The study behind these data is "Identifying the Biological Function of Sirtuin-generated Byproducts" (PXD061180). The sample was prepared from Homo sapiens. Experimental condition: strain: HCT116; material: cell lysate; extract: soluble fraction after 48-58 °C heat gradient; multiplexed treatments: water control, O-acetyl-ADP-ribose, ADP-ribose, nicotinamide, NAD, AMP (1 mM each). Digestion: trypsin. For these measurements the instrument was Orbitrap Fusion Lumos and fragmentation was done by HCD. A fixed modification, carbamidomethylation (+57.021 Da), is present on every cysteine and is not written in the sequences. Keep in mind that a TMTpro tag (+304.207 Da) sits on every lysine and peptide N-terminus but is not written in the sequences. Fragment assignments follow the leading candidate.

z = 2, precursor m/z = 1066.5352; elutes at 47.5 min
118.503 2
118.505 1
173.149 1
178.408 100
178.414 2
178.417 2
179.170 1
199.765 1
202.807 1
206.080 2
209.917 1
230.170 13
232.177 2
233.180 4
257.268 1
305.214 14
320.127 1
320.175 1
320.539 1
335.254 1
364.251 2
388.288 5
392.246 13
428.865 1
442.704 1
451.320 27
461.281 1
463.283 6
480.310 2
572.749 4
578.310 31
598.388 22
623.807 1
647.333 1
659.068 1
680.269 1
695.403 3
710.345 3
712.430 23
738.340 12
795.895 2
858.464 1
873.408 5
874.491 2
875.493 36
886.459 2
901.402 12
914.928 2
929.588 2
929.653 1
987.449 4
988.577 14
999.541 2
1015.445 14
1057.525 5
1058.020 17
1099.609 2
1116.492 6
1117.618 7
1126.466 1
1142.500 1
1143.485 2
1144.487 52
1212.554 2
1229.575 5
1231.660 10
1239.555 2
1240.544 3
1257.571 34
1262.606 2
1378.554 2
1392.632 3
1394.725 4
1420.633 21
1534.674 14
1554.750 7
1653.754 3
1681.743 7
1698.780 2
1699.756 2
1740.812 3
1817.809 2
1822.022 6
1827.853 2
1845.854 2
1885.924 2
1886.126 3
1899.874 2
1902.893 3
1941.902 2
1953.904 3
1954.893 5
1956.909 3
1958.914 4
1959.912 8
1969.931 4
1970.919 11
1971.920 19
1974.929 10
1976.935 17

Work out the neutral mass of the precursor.
By the relation M = (m/z − 1.00728) × 2, M is 2131.056 Da.

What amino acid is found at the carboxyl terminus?
K, that is, lysine.

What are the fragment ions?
[(451.320, "y1+"), (598.388, "y2+"), (712.430, "y3+"), (875.493, "y4+"), (988.577, "y5+"), (1117.618, "y6+"), (1231.660, "y7+"), (1394.725, "y8+"), (1554.750, "y9+"), (1740.812, "y11+"), (392.246, "b1+"), (463.283, "b2+"), (578.310, "b3+"), (738.340, "b4+"), (901.402, "b5+"), (1015.445, "b6+"), (1144.487, "b7+"), (1257.571, "b8+"), (1420.633, "b9+"), (1534.674, "b10+"), (1681.743, "b11+"), (695.403, "y3-NH3+"), (858.464, "y4-NH3+"), (1099.609, "y6-H2O+"), (1239.555, "b8-H2O+"), (1240.544, "b8-NH3+"), (364.251, "a1+"), (710.345, "a4+"), (873.408, "a5+"), (987.449, "a6+"), (1116.492, "a7+"), (1229.575, "a8+"), (1392.632, "a9+"), (1653.754, "a11+"), (1057.525, "prec-H2O++"), (1058.020, "prec-NH3++"), (305.214, "intact tag")]

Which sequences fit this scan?
SADCYNEIYNFK
Reliability: high

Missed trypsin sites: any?
Count: 0.

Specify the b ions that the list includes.
b1, b2, b3, b4, b5, b6, b7, b8, b9, b10 and b11.

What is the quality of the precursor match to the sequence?
The theoretical value, m/z 1066.5343, yields a relative error of +0.8 ppm.

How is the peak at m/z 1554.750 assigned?
m/z 1554.750 is y9+: the last 9 residues (CYNEIYNFK), charge 1+.